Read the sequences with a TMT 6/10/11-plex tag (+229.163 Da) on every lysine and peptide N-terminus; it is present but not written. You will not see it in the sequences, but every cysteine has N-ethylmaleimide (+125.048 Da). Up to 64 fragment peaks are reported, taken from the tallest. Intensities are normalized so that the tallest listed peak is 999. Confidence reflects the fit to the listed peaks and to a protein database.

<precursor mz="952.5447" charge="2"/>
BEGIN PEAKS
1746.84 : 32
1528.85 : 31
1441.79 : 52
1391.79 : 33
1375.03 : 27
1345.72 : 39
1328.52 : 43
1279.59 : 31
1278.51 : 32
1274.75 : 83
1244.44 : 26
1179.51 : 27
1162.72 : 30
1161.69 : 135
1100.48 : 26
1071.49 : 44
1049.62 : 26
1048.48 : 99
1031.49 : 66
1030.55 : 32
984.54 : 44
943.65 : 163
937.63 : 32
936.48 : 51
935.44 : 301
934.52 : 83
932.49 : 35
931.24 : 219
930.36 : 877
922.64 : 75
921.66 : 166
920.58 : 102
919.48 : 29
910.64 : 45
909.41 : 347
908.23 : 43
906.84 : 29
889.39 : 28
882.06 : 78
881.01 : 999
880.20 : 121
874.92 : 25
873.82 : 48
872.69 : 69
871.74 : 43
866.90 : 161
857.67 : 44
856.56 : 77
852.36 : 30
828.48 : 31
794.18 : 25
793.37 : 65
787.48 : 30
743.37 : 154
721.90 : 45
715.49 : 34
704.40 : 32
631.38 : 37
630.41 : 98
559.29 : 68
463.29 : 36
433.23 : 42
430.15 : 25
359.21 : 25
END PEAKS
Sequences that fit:
1. EAEALIQSEQLSK (prob. 99%)
Elemental formula: C77[13C]8H144N18[15N]2O28 | Intensity explained: 26% | Cleavages seen: 10 of 12
Labelled peaks:
m/z 943.65: p-H2O^2
m/z 743.37: b5
m/z 1161.69: y8
m/z 920.58: y6
m/z 1048.48: y7
m/z 630.41: b4
m/z 1274.75: y9
m/z 856.56: b6
m/z 559.29: b3
m/z 1031.49: y7-NH3
m/z 1441.79: b11
m/z 984.54: b7
m/z 1071.49: b8
m/z 857.67: b6 13C
m/z 1345.72: y10
m/z 631.38: b4 13C
m/z 463.29: y2
m/z 715.49: a5
m/z 1030.55: y7-H2O
m/z 704.40: y4
m/z 828.48: a6
m/z 1162.72: y8 13C
m/z 1049.62: y7 13C
m/z 359.21: b1
m/z 430.15: b2

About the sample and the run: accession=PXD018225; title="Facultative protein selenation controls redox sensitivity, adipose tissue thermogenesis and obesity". Material from Mus musculus was analysed. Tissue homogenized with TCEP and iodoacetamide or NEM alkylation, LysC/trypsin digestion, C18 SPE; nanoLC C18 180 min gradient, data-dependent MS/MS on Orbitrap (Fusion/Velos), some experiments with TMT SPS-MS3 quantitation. Protease: trypsin. Spectra were acquired by CID fragmentation; the instrument was LTQ Orbitrap Velos. Fragment masses are of low resolution, good to about 0.5 m/z.